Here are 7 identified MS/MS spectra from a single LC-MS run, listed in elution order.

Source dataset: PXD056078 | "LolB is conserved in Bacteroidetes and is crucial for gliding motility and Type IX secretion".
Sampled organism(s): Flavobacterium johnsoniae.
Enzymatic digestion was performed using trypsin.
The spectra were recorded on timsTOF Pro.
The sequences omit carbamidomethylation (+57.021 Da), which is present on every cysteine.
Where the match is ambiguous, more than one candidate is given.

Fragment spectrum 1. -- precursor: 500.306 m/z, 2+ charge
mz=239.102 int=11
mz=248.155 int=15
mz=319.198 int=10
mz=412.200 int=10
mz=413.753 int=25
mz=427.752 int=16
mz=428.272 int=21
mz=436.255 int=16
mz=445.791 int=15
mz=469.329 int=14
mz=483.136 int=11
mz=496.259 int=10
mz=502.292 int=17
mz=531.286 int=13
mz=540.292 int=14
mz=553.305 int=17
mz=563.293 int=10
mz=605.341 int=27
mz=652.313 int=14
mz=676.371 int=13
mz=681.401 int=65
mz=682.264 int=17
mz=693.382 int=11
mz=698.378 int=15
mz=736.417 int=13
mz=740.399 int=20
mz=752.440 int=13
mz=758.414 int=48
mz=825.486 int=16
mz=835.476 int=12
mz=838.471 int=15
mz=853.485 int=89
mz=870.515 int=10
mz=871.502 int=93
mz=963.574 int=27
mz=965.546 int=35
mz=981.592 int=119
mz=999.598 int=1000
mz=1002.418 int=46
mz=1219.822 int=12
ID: KLARPDATK, probability 0.99
Elemental formula: C43H78N14O13; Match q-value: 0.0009
Peaks accounted for: {"999.598": "precursor", "871.502": "y8", "853.485": "b8", "681.401": "b6", "758.414": "y7", "740.399": "y7-H2O", "436.255": "y8^2+", "469.329": "b4", "531.286": "y5", "752.440": "b7", "835.476": "b8-H2O", "319.198": "y3"}

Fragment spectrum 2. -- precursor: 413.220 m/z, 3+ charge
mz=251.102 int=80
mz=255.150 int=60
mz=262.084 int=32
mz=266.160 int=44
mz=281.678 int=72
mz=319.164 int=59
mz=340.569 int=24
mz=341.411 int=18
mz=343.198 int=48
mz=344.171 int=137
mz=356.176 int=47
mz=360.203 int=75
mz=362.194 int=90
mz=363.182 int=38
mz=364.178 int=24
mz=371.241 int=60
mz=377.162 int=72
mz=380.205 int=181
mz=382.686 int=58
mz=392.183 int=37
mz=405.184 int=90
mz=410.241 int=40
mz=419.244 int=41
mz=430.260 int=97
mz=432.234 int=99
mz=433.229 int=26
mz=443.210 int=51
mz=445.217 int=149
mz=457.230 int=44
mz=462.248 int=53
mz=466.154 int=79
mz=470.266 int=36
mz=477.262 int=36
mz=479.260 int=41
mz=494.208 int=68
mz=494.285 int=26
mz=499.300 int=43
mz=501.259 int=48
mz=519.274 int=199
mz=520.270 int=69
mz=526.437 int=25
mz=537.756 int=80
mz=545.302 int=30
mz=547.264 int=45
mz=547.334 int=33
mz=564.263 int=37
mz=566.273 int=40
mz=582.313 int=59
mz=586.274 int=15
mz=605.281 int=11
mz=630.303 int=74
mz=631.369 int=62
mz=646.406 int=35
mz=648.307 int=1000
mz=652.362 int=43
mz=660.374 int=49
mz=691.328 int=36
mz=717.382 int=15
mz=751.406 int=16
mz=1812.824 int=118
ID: KHNPIEGTWR, probability 0.99
Elemental formula: C55H84N18O15; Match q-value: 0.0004
Peaks accounted for: {"648.307": "y5", "519.274": "y4", "380.205": "b3", "445.217": "y3-NH3", "344.171": "y2-NH3", "362.194": "b3-H2O", "630.303": "y5-H2O", "462.248": "y3", "501.259": "y4-H2O", "266.160": "b2", "363.182": "b3-NH3", "477.262": "b4"}

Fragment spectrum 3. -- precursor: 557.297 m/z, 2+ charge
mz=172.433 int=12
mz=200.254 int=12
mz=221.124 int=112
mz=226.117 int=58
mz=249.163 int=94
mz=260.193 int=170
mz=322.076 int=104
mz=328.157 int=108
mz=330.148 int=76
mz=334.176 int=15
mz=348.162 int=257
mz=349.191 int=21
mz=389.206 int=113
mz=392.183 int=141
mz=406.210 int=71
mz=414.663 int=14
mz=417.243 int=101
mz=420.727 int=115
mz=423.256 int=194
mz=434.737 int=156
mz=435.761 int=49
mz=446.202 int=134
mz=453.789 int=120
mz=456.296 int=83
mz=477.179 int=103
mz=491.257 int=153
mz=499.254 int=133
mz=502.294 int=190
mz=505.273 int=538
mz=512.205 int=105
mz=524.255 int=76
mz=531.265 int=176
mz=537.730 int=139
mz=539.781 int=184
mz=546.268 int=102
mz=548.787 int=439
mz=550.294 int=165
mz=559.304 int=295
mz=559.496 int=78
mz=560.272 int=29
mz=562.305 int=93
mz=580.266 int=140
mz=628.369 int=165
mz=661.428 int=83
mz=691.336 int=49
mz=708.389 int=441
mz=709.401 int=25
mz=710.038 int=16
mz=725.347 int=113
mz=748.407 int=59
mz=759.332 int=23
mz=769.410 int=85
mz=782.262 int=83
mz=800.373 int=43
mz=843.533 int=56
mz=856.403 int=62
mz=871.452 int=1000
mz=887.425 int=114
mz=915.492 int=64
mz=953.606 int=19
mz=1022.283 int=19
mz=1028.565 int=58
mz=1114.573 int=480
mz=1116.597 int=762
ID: NKYGVEYLK, probability 0.95
Elemental formula: C52H80N12O15; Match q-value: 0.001
Peaks accounted for: {"871.452": "y7", "708.389": "y6", "548.787": "precursor-NH3^2+", "423.256": "y3", "260.193": "y2", "446.202": "b4-NH3", "562.305": "b5", "406.210": "b3", "226.117": "b2-NH3", "691.336": "b6"}

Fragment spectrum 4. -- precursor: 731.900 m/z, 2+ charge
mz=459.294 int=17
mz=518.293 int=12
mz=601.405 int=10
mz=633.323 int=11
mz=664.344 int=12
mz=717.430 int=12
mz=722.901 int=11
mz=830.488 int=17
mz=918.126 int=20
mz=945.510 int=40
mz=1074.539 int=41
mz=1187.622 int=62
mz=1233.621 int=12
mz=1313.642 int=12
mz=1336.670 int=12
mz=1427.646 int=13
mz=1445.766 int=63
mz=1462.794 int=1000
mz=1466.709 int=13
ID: KFIEDNDTVIIR, probability 0.90
Elemental formula: C65H107N17O21; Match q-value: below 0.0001
Peaks accounted for: {"1462.794": "precursor", "1187.622": "y10", "1074.539": "y9", "945.510": "y8", "830.488": "y7", "518.293": "b4", "722.901": "precursor-H2O^2+", "633.323": "b5", "601.405": "y5"}

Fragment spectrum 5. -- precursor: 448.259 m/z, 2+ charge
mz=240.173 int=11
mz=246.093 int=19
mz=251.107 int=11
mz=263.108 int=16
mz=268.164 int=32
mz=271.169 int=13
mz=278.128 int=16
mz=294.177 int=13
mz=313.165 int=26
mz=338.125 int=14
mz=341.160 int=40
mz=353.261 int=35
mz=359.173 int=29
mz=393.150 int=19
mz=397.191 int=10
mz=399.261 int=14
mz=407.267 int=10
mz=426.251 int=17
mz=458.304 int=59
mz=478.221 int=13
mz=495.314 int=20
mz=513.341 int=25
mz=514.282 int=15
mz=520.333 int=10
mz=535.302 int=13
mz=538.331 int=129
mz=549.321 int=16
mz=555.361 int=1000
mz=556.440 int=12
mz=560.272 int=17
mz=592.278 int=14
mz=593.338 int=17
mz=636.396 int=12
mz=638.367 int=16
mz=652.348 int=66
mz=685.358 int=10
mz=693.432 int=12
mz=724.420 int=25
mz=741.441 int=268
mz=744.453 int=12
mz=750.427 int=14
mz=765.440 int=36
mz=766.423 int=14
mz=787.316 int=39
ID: GPWPGILR, probability 0.90
Elemental formula: C43H66N12O9; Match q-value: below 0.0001
Peaks accounted for: {"555.361": "y5", "741.441": "y6", "538.331": "y5-NH3", "458.304": "y4", "341.160": "b3", "268.164": "internal PGI", "313.165": "a3", "724.420": "y6-NH3"}

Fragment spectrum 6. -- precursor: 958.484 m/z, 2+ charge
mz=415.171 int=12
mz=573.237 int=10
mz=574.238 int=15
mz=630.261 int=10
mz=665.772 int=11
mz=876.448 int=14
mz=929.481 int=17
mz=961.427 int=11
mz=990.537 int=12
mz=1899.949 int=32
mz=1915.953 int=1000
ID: HNYSAGPSILPQEVFEK, probability 0.90
Elemental formula: C87H130N22O27; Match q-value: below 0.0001
Peaks accounted for: {"1915.953": "precursor", "876.448": "y7", "415.171": "b3", "573.237": "b5", "630.261": "b6"}

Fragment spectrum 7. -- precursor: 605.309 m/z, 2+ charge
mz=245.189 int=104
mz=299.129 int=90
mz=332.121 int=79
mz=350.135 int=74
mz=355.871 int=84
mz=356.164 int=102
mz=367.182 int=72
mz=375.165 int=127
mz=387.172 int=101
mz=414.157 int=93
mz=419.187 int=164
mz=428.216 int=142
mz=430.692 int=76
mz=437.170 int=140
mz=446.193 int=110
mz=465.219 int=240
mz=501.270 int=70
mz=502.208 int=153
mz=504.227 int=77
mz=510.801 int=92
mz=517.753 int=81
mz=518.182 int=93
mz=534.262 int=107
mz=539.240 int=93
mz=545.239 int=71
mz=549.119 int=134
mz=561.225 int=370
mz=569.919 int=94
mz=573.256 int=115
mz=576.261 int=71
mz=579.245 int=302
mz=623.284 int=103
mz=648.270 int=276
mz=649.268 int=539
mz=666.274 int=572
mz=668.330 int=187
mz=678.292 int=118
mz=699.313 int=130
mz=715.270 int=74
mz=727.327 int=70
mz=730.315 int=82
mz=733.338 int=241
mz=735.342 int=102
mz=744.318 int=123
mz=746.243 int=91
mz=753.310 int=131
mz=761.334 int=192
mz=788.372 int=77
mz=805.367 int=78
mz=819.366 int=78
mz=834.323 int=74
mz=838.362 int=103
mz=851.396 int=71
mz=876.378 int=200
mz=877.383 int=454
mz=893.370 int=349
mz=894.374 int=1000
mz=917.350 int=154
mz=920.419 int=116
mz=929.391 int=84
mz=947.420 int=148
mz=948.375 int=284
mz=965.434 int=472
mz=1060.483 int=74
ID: QTYADSLDALL, probability 0.90
Elemental formula: C53H84N12O20; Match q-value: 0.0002
Peaks accounted for: {"894.374": "b8", "666.274": "b6", "965.434": "b9", "561.225": "b5-H2O", "579.245": "b5", "648.270": "b6-H2O", "876.378": "b8-H2O", "761.334": "b7-H2O", "947.420": "b9-H2O", "437.170": "internal YADS", "375.165": "b3-H2O", "245.189": "y2", "350.135": "internal YAD", "1060.483": "b10-H2O"}